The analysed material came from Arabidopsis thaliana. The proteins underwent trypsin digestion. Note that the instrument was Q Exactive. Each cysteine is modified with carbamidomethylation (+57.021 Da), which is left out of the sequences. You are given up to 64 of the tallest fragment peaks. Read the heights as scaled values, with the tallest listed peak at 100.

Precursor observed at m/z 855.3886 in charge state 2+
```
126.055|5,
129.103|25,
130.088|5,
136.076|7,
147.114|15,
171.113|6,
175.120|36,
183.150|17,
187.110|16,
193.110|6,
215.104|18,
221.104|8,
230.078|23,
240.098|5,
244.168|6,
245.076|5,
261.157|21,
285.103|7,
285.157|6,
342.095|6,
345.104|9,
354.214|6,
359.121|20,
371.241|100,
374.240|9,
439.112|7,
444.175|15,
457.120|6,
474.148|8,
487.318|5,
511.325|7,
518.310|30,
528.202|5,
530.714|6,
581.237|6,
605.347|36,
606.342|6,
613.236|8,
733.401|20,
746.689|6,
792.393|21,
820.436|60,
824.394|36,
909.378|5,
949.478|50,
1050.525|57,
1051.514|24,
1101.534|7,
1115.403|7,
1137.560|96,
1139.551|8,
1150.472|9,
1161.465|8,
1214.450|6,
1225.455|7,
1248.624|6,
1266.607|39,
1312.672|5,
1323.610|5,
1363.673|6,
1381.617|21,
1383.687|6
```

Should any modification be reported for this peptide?
Nope.

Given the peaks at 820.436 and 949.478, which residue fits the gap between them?
The observed gap, 129.042, agrees with the residue mass of glutamate (E), 129.043.

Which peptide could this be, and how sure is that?
VDNDESTESQSFPVR 99%

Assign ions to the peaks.
175.12 y1, 187.11 a2, 215.10 b2, 230.08 internal DN, 245.08 internal DE, 345.10 internal DND, 354.21 y3-NH3, 359.12 internal NDE, 371.24 y3, 444.18 b4, 474.15 internal DNDE, 518.31 y4, 605.35 y5, 733.40 y6, 820.44 y7, 949.48 y8, 1050.53 y9, 1137.56 y10, 1266.61 y11, 1381.62 y12